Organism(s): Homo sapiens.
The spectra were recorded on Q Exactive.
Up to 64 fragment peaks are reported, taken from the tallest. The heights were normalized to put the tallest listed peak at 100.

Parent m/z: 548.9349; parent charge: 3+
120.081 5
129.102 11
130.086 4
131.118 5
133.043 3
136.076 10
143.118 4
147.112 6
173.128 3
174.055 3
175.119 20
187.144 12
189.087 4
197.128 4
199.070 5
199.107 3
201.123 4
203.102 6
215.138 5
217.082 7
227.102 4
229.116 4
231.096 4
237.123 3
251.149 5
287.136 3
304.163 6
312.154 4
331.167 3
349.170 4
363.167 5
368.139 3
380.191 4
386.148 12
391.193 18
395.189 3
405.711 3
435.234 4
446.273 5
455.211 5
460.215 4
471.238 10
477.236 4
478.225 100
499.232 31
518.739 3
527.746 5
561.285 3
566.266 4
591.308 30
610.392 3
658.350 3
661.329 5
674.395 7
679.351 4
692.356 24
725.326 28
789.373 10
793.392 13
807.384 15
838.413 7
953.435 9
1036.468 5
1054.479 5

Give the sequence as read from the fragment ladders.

The precursor ion at m/z 548.9349 carries charge 3+, so its neutral mass is 1643.783 Da.

y ladder (C-terminus first), start = water + proton (19.018):
y1 175.119: +156.101 = R
y2 304.163: +129.044 = E
y3 391.193: +87.030 = S
y4 478.225: +87.032 = S
y5 591.308: +113.083 = L/I
y6 692.356: +101.048 = T
y7 807.384: +115.028 = D
Last y ion to whole peptide (MH+): 837.41 = an unread stretch

b ladder, starting at 1.007 for a proton, read from the N-terminus:
b? 386.148: +385.141 = an unread stretch
b? 499.232: +113.084 = L/I
b? 725.326: +226.094 = possibly E + P
b? 838.413: +113.087 = L/I
b? 953.435: +115.022 = D
b? 1054.479: +101.044 = T

These singly charged ions give only part of the sequence: (385.141 Da)L(226.094 Da)LDTLSSER. I and L are not distinguished.

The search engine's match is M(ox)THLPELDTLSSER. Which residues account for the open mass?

- M(ox)TH: calculated 385.142, observed 385.141
- PE: calculated 226.095, observed 226.094
Its calculated mass is 1643.782 Da, and the precursor gives 1643.783.

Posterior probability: 0.99
Annotated peaks:
| m/z | ion |
|---|---|
| 478.225 | y4 |
| 499.232 | b4 |
| 591.308 | y5 |
| 725.326 | b6 |
| 692.356 | y6 |
| 175.119 | y1 |
| 391.193 | y3 |
| 807.384 | y7 |
| 386.148 | b3 |
| 187.144 | internal-TL-CO |
| 471.238 | a4 |
| 789.373 | y7-H2O |
| 953.435 | b8 |
| 838.413 | b7 |
| 217.082 | internal-DT |
| 304.163 | y2 |
| 1036.468 | b9-H2O |
| 527.746 | b9++ |
| 363.167 | b6++ |
| 455.211 | internal-PELD |
| 215.138 | internal-TL |
| 251.149 | internal-HL |
| 1054.479 | b9 |
| 661.329 | b6-CH4SO |
| 199.070 | internal-DT-H2O |
| 227.102 | internal-PE |
| 229.116 | internal-LD |
| 460.215 | y4-H2O |
| 201.123 | internal-LS |
| 435.234 | b4-CH4SO |
| 189.087 | internal-DT-CO |
| 197.128 | internal-TL-H2O |
| 518.739 | b9-H2O++ |
| 173.128 | internal-LS-CO |
| 368.139 | b3-H2O |
| 395.189 | y7-H2O++ |
| 287.136 | y2-NH3 |
| 199.107 | internal-PE-CO |